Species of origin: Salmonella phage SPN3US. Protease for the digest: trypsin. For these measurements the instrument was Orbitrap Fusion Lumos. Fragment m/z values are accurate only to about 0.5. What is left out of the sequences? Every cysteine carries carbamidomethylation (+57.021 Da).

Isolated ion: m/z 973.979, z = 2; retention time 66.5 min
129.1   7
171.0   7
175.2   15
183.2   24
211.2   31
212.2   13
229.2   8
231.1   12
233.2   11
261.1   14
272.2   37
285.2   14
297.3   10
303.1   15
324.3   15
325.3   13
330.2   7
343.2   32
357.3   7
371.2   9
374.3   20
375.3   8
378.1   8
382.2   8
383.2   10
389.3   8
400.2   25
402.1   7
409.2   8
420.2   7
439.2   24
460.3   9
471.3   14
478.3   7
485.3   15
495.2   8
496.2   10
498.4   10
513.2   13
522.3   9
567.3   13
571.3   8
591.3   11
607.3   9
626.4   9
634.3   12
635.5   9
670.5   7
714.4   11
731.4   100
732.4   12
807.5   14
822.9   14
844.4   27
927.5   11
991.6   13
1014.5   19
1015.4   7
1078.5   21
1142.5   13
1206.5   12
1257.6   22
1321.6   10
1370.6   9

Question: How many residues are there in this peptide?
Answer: Number of residues: 17.

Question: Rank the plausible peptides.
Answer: STNPLLDQSM[+15.9949]LPYQAPR
Assignment confidence: 0.90

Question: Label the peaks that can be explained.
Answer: 175.2 is y1 +R | 272.2 is y2 +P | 343.2 is y3 +A | 471.3 is y4 +Q | 634.3 is y5 +Y | 731.4 is y6 +P | 844.4 is y7 +L | 991.6 is y8 +M[+15.9949] | 1078.5 is y9 +S | 1206.5 is y10 +Q | 1321.6 is y11 +D | 822.9 is y14^2 +PLL | 303.1 is b3 +STN | 400.2 is b4 +P | 513.2 is b5 +L | 626.4 is b6 +L | 714.4 is y6-NH3 | 171.0 is b2-H2O | 285.2 is b3-H2O | 382.2 is b4-H2O | 383.2 is b4-NH3 | 495.2 is b5-H2O | 496.2 is b5-NH3 | 485.3 is a5 | 732.4 is y6+i

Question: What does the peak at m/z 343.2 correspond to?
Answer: The ion at m/z 343.2 is y3, corresponding to the last 3 residues (APR), charge 1+.

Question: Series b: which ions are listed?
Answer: b3, b4, b5 and b6.

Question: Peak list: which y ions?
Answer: y1, y2, y3, y4, y5, y6, y7, y8, y9, y10, y11 and y14.